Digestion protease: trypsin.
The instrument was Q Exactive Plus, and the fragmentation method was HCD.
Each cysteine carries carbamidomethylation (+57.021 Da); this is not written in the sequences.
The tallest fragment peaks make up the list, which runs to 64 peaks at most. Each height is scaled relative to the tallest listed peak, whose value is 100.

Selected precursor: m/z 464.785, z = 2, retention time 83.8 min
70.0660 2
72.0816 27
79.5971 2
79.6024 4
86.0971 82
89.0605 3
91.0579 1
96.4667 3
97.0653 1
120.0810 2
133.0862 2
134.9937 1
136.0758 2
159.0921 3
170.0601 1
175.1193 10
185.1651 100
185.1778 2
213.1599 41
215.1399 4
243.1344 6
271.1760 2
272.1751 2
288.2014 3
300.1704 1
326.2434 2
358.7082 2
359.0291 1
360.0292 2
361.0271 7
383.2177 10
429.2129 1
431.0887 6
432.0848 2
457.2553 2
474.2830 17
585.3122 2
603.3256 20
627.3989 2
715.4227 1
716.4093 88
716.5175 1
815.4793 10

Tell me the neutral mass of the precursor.
Computed: 927.555 Da. Method: (m/z − 1.00728) × 2.

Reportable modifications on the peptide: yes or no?
Negative.

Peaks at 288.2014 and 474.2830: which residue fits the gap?
A difference of 186.0816 is observed; it matches tryptophan (W), residue mass 186.0793.

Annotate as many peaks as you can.
72.0816 [Imm-V], 86.0971 [Imm-L/I], 159.0921 [Imm-W], 175.1193 [y1], 185.1651 [a2], 213.1599 [b2], 215.1399 [internal LE-CO], 243.1344 [internal LE], 271.1760 [y2-NH3], 272.1751 [internal WI-CO], 288.2014 [y2], 300.1704 [internal WI], 326.2434 [b3], 358.7082 [y5++], 429.2129 [internal LEW], 457.2553 [y3-NH3], 474.2830 [y3], 585.3122 [y4-H2O], 603.3256 [y4], 716.4093 [y5], 815.4793 [y6]

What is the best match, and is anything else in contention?
LVLEWIR, 0.99

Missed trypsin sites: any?
No site was missed.